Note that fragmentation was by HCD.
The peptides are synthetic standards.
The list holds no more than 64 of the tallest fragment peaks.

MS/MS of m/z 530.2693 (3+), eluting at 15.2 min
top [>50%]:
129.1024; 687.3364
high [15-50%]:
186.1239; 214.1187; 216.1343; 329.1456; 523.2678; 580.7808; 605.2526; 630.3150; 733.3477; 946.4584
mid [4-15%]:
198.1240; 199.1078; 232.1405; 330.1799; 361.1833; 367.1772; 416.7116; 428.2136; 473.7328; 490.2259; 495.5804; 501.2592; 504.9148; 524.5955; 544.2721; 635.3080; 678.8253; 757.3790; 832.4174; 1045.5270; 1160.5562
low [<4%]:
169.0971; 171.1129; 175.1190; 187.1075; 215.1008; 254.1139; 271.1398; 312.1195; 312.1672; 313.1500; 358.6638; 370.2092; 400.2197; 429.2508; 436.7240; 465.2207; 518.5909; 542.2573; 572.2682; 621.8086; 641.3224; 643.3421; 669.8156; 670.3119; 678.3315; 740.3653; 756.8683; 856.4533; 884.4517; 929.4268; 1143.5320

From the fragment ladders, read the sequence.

The precursor at m/z 530.2693, charge 3+, has a neutral mass of 1587.786 Da.

The y series is read from the C-terminus and starts from water plus a proton (19.018):
y1 175.1190: +156.1012 = R
y2 232.1405: +57.0215 = G
y3 361.1833: +129.0428 = E
y4 490.2259: +129.0426 = E
y5 605.2526: +115.0267 = D
y6 733.3477: +128.0951 = K
y7 832.4174: +99.0697 = V
y8 946.4584: +114.0410 = N
y9 1045.5270: +99.0686 = V
y10 1160.5562: +115.0292 = D
Remaining mass between the last y ion and MH+: 428.24 = a stretch that the mass alone does not identify

The b series goes from the N-terminus, and its starting value is a proton (1.007):
b2 216.1343: +215.1270 = a gap that could be K + S
b3 330.1799: +114.0456 = N
b5 544.2721: +214.0922 = a gap that could be D + V
b6 643.3421: +99.0700 = V
b7 757.3790: +114.0369 = N
b8 856.4533: +99.0743 = V

The complement of y 1160.5562 lies 99.06 from b 330.1799: V

What the steps support is (215.1270 Da)NVDVNVKDEEGR; they leave the rest open.

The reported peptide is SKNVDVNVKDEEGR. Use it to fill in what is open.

The gap of 215.1270 is SK, calculated 215.127.
Total: 1587.785 Da calculated, 1587.786 Da from the precursor.

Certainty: high, 99%
Peak annotations: {"y1 +R": 175.1190, "y2 +G": 232.1405, "y3 +E": 361.1833, "y4 +E": 490.2259, "y5 +D": 605.2526, "y6 +K": 733.3477, "y6^2+": 367.1772, "y7 +V": 832.4174, "y7^2+": 416.7116, "y8 +N": 946.4584, "y8^2+": 473.7328, "y9 +V": 1045.5270, "y9^2+": 523.2678, "y10 +D": 1160.5562, "y10^2+": 580.7808, "y11^2+ +V": 630.3150, "y12^2+ +N": 687.3364, "y13^3+ +K": 501.2592, "b2 +SK": 216.1343, "b3 +N": 330.1799, "b5 +VD": 544.2721, "b6 +V": 643.3421, "b7 +N": 757.3790, "b8 +V": 856.4533, "y6-17^2+": 358.6638, "y8-17": 929.4268, "y8-17^2+": 465.2207, "y10-17": 1143.5320, "y10-17^2+": 572.2682, "y12-18^2+": 678.3315, "y12-17^2+": 678.8253, "b2-18": 198.1240, "b2-17": 199.1078, "b3-18": 312.1672, "b3-17": 313.1500, "parent-17^3+": 524.5955, "int. NV-28": 186.1239, "int. VD-28": 187.1075, "int. NV": 214.1187, "int. VD": 215.1008, "int. NVD": 329.1456, "int. NVDV": 428.2136}